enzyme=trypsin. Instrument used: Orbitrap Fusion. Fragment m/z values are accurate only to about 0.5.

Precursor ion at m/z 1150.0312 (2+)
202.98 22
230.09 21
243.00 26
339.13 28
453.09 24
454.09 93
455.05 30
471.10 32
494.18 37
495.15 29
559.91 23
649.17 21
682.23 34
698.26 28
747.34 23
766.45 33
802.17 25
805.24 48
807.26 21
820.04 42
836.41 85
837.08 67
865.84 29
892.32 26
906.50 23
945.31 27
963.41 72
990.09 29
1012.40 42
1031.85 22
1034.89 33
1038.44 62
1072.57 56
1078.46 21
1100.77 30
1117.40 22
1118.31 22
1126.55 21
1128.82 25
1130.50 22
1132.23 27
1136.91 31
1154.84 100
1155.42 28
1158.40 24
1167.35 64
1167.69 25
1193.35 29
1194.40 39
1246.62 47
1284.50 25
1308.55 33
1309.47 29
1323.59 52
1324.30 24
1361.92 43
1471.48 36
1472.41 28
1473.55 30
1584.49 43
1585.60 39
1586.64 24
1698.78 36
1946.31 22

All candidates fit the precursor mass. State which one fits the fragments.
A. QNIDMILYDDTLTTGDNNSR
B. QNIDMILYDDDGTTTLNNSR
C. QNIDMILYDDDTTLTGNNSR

Candidate B: QNIDMILYDDDGTTTLNNSR.

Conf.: high
Assigned peaks: 243.00: b2, 339.13: b3-NH3, 453.09: b4-H2O, 454.09: b4-NH3, 455.05: b4-NH3 M+1, 471.10: b4, 698.26: b6-NH3, 805.24: y7, 906.50: y8, 945.31: y9-H2O, 963.41: y9, 1078.46: y10 or a9, 1193.35: y11, 1308.55: y12, 1309.47: y12 M+1, 1471.48: y13, 1472.41: y13 M+1, 1584.49: y14, 1585.60: y14 M+1